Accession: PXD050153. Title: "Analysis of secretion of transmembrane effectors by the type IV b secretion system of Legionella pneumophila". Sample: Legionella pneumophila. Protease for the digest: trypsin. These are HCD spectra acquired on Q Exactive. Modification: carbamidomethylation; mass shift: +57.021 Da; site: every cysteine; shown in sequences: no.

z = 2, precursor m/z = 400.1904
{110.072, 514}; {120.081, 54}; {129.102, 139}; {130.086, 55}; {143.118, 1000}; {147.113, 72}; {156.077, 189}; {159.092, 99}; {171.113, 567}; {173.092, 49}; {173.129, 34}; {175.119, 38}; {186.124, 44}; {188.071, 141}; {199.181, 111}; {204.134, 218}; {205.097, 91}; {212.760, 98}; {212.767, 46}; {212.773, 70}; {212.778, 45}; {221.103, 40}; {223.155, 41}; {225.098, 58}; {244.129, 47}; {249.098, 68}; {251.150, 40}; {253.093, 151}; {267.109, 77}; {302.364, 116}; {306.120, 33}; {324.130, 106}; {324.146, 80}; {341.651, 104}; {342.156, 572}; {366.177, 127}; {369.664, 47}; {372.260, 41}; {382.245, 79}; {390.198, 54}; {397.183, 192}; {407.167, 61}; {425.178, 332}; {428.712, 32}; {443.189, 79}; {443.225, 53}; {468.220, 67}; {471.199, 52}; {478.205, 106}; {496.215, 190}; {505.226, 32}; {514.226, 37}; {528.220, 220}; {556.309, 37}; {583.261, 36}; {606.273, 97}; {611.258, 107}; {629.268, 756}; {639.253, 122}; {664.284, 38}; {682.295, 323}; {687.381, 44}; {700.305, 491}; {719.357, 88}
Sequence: VATGEHW (high)
Formula: C36H50N10O11 | Theoretical neutral mass: 798.3661 Da | Mass error: +0.2 ppm | Matched intensity: 62% | Cleavages seen: 6 of 6 | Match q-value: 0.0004 | Precursor neutral mass: 798.366 Da | Residues whose order the peaks leave open: none
Assigned peaks: Imm-H 110.072 | a2 143.118 | Imm-W 159.092 | b2 171.113 | AT internal 173.092 | y1 205.097 | EH-H2O internal 249.098 | EH internal 267.109 | GEH-H2O internal 306.120 | GEH internal 324.130 | y2-H2O 324.146 | y6-H2O^2+ 341.651 | y2 342.156 | TGEH internal 425.178 | y3 471.199 | y4 528.220 | y5-H2O 611.258 | y5 629.268 | y6-H2O 682.295 | y6 700.305